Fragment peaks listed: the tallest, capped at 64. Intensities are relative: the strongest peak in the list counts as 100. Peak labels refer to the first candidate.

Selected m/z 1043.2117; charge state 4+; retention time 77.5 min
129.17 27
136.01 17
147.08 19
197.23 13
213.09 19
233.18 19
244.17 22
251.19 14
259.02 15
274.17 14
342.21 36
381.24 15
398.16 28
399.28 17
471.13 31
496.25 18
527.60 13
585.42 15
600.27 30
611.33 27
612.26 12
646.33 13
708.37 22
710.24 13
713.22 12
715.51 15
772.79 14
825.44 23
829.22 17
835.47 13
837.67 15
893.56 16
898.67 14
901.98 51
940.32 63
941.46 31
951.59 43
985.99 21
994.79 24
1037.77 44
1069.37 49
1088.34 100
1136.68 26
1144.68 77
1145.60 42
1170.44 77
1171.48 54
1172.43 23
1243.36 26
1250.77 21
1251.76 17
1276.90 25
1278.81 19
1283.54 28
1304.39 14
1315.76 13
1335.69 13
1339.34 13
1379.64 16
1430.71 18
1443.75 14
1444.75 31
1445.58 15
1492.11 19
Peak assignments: 147.08 (y1 +K), 381.24 (y3 +SF), 496.25 (y4 +D), 611.33 (y5 +D), 710.24 (y6 +V), 940.32 (y8 +DD), 1069.37 (y9 +E), 1170.44 (y10 +T), 1283.54 (y11 +L), 893.56 (y15(2+)), 715.51 (b12(2+)), 772.79 (b13(2+) +D), 837.67 (b14(2+) +E), 901.98 (b15(2+) +E), 951.59 (b16(2+) +V), 1088.34 (b19(2+) +SAD), 1144.68 (b20(2+) +L), 1250.77 (b22(2+) +PD), 1379.64 (b24(2+) +EE), 129.17 (y1-18), 233.18 (a2), 825.44 (b7-18 or y7), 612.26 (y5 isotope), 941.46 (y8 isotope), 1171.48 (y10 isotope)
Proposed peptide: IFTEKHSDTQELDEEVSADLPDEEELTEDDVDDSFK
Reliability: very high, 99%
Modified residues: none
Elemental formula: C176H265N41O76
Protein: Calpain-1 catalytic subunit (capn11.L, Q6PAF2)
Residues: 504-539
Measured neutral mass: 4168.818 Da

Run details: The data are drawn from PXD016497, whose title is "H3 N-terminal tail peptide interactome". Source species: Xenopus laevis. Streptavidin beads carrying biotinylated H3.3 tail peptides incubated with interphase or mitotic egg extracts, washed, on-bead trypsin/LysC digestion, C18 StageTip desalting; RSLCnano nanoLC coupled to an Orbitrap Fusion Tribrid; Sequest HF search (Proteome Discoverer). Sample details: material: egg extract; extract: biotinylated H3.3 N-terminal tail peptide pull-down, streptavidin beads. Protease used: trypsin. Dissociation method: HCD. Low-resolution MS/MS; allow 0.5 m/z on fragment masses.